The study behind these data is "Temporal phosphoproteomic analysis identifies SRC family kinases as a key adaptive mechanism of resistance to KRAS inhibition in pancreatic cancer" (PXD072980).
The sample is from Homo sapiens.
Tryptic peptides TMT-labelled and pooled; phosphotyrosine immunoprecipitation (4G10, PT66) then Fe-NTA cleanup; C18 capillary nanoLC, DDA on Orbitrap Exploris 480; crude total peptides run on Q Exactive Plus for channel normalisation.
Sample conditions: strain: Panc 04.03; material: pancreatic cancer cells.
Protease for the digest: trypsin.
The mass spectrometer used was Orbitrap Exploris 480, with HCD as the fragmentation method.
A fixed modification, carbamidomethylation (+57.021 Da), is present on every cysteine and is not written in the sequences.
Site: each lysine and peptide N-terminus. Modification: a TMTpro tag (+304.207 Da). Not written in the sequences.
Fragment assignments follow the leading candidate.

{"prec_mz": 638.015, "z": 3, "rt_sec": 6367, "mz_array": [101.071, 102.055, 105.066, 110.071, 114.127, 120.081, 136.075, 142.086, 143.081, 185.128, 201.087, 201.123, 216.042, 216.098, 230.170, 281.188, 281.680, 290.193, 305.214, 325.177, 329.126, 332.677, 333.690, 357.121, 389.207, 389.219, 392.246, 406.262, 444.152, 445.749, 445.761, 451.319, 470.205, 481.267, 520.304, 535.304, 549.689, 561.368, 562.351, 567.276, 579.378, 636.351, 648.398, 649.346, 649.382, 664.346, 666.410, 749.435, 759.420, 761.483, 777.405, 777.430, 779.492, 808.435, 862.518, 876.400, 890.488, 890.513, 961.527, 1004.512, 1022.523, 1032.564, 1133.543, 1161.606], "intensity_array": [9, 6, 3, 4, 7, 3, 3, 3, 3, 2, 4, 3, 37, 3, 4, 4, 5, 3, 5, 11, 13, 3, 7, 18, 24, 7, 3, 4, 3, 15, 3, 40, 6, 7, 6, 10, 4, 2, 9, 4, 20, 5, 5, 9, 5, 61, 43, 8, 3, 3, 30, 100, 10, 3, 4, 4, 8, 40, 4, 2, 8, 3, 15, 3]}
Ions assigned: y1+ +K (451.319) | y2+ +Q (579.378) | y2++ (290.193) | y3+ +S (666.410) | y4+ +L (779.492) | y5+ +Y[Phospho] (1022.523) | b1+ +T (406.262) | b2+ +E (535.304) | b3+ +E (664.346) | b4+ +L (777.430) | b5+ +I (890.513) | b6+ +Y[Phospho] (1133.543) | y2-H2O+ (561.368) | y2-NH3+ (562.351) | y2-NH3++ (281.680) | y3-H2O+ (648.398) | y3-NH3+ (649.382) | y4-H2O+ (761.483) | y5-H2O+ (1004.512) | b4-H2O+ (759.420) | a3+ (636.351) | a4+ (749.435) | a5+ (862.518) | int. LS (201.123) | int. SQ (216.098) | int. IY[Phospho]-CO (329.126) | int. IY[Phospho] (357.121) | int. Y[Phospho]LS (444.152) | int. LIY[Phospho] (470.205) | immonium Q (101.071) | immonium E (102.055) | immonium Y (136.075) | immonium Y(ph) (216.042) | whole tag (305.214)
Proposed peptide: TEELIY[Phospho]LSQK (99%)
Modified residues: phosphorylation on Y6 | Molecular formula: C71[13C]14H141N14[15N]4O28P | Share of listed intensity explained: 72% | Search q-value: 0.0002 | Protein: Rho guanine nucleotide exchange factor 5 (ARHGEF5, Q12774) | Species: Homo sapiens | Precursor neutral mass: 1911.023 Da | Residues whose order the peaks leave open: none